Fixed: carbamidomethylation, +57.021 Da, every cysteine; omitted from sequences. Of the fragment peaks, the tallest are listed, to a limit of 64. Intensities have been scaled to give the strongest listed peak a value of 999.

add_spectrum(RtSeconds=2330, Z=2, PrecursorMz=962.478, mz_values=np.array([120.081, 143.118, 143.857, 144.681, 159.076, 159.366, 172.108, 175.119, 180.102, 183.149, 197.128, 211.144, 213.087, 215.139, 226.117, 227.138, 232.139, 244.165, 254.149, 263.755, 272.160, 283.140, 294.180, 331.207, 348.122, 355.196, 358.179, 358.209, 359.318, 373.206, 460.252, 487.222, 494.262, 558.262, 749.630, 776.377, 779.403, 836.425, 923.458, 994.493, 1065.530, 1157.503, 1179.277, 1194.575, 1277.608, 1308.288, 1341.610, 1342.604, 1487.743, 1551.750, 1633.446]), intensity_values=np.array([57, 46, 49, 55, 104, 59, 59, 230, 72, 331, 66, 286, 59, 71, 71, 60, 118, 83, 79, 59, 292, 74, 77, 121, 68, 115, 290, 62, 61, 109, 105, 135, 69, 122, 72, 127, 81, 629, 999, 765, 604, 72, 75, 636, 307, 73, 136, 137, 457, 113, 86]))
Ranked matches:
1. TGLTPLM[Oxidation]EAASGGYVEVGR (confidence 99%)
Modifications: oxidation on M7
Theoretical neutral mass: 1922.9408 Da
Matched intensity: 85%
Backbone bonds with an ion: 14 of 18
Residues whose order the peaks leave open: T1-G2, P5-L6, G13-V15
Annotated peaks: 159.076 -> b2, 175.119 -> y1, 183.149 -> internal-PL-CO, 197.128 -> internal-LT-H2O, 211.144 -> internal-PL, 215.139 -> internal-LT, 232.139 -> y2, 244.165 -> a3, 254.149 -> b3-H2O, 272.160 -> b3, 331.207 -> y3, 348.122 -> internal-M[Oxidation]EA, 355.196 -> b4-H2O, 358.179 -> internal-PLM[Oxidation], 373.206 -> b4, 460.252 -> y4, 487.222 -> internal-PLM[Oxidation]E, 558.262 -> internal-PLM[Oxidation]EA, 776.377 -> y15 2+, 779.403 -> y7, 836.425 -> y8, 923.458 -> y9, 994.493 -> y10, 1065.530 -> y11, 1194.575 -> y12, 1277.608 -> y13-CH4SO, 1341.610 -> y13, 1342.604 -> y13 iso1, 1487.743 -> y15-CH4SO, 1551.750 -> y15

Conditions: Digestion enzyme: trypsin. Instrument used: Orbitrap Fusion.